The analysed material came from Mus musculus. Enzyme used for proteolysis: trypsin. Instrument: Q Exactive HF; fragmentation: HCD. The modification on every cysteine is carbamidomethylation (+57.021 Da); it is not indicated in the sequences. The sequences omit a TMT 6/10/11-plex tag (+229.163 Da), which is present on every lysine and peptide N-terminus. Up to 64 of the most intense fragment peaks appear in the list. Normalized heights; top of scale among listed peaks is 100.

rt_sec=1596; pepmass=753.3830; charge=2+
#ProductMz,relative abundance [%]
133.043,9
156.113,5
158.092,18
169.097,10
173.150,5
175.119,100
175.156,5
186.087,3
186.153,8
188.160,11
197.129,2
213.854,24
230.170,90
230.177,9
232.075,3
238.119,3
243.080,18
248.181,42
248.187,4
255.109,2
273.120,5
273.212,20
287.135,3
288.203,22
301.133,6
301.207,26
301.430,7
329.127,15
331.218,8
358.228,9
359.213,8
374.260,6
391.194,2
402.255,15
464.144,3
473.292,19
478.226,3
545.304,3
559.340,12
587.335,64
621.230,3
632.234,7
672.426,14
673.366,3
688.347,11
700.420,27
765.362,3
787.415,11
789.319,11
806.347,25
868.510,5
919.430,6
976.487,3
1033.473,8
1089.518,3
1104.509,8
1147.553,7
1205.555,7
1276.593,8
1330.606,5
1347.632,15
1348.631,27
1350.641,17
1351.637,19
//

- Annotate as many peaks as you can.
  imm(C(cam)) at 133.043; y1-NH3+ at 158.092; int(PA) at 169.097; y1+ at 175.119; int(AN) at 186.087; whole tag at 230.170; int(AC) at 232.075; y2-NH3+ at 273.120; a1+ at 273.212; int(TAN) at 287.135; b1+ at 301.207; int(PAC) at 329.127; a2+ at 374.260; y3+ at 391.194; b2+ at 402.255; int(CSTD) at 464.144; b3+ at 473.292; y4+ at 478.226; a4+ at 559.340; b4+ at 587.335; y5-NH3+ at 621.230; int(PACSTD) at 632.234; a5+ at 672.426; b5+ at 700.420; y7-NH3+ at 789.319; y7+ at 806.347; b7+ at 868.510; y8+ at 919.430; y9+ at 1033.473; y10+ at 1104.509; y11+ at 1205.555

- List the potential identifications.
  1) ATANLPACSTDR - confident, 99%

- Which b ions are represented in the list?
  b1, b2, b3, b4, b5 and b7.

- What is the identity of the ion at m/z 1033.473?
  m/z 1033.473 is identified as y9+, representing the last 9 residues (NLPACSTDR), charge 1+.

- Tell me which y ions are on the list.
  y1, y3, y4, y7, y8, y9, y10 and y11.

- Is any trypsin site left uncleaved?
  None present.